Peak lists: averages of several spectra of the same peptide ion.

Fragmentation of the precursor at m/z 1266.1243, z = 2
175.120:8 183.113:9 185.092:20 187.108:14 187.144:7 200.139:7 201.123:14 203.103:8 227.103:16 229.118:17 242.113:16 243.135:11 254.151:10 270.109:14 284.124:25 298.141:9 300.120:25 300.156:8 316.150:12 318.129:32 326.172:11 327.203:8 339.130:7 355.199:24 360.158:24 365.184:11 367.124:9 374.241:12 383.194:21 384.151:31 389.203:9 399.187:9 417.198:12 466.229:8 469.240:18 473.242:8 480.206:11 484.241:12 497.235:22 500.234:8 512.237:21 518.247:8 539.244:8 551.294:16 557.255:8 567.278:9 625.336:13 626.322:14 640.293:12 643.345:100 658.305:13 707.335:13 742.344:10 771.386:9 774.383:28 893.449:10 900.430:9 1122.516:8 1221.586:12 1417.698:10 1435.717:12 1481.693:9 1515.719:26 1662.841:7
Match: I(ox)GEYYNLNLTIVNDQVDQTFR
Confidence: 90%
Modifications: oxidation on I1; From protein: Phosphoglucomutase (pgm, P36938); Position in protein: 247-267; Stretches of unproven order: I1-G2, Y4-L7, N8-L9, T10-I11, N13-D14, Q15-D17, Q18-F20
Peak assignments: 175.120 [y1], 187.108 [b2], 298.141 [b3-18], 316.150 [b3], 551.294 [y4], 893.449 [y7], 1122.516 [y9], 1221.586 [y10], 1417.698 [y12-18], 1435.717 [y12], 1662.841 [y14]

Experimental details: Biological source: Escherichia coli. The experiment used HCD for fragmentation.